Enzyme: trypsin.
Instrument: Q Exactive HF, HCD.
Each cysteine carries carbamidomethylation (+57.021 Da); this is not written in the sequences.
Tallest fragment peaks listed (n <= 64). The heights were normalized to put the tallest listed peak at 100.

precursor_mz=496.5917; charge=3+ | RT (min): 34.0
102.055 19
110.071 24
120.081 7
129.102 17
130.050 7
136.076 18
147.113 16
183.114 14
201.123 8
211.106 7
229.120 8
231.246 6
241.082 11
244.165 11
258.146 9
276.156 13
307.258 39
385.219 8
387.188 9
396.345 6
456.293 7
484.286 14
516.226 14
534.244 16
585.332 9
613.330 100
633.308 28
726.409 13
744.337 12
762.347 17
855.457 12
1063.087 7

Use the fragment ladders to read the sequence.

Precursor m/z = 496.5917, charge = 3+, neutral mass = 1486.753 Da.

y series, read from the C-terminus, beginning at water plus a proton (19.018):
y1 147.113: +128.095 = K
y2 276.156: +129.043 = E
y4 534.244: +258.088 = a gap consistent with E + E
y5 633.308: +99.064 = V
y6 762.347: +129.039 = E
From the last y ion to the intact peptide (MH+): 725.41 = residues not identified by this step

b ladder from the N-terminus, baseline proton = 1.007:
b(n) 385.219: +384.212 = residues not identified by this step
b(n) 484.286: +99.067 = V
b(n) 613.330: +129.044 = E
b(n) 726.409: +113.079 = L/I
b(n) 855.457: +129.048 = E

The steps fix <gap 384.212>VELEV<gap 258.088>EK, where a mass stands for residues that they leave open. Read L as L or I.

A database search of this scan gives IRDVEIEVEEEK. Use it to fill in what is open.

Gap 384.212 -> IRD (384.212)
Gap 258.088 -> EE (258.085)
The whole peptide comes to 1486.752 Da, against 1486.753 measured.

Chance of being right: 99%
Assigned peaks:
ion	m/z
b5	613.33
y5	633.31
imm. E	102.06
y1-H2O	129.10
y6	762.35
y4	534.24
y1	147.11
b4	484.29
y4-H2O	516.23
b6	726.41
y2	276.16
y6-H2O	744.34
b7	855.46
y2-H2O	258.15
y3-H2O	387.19
a5	585.33
b3	385.22
a4	456.29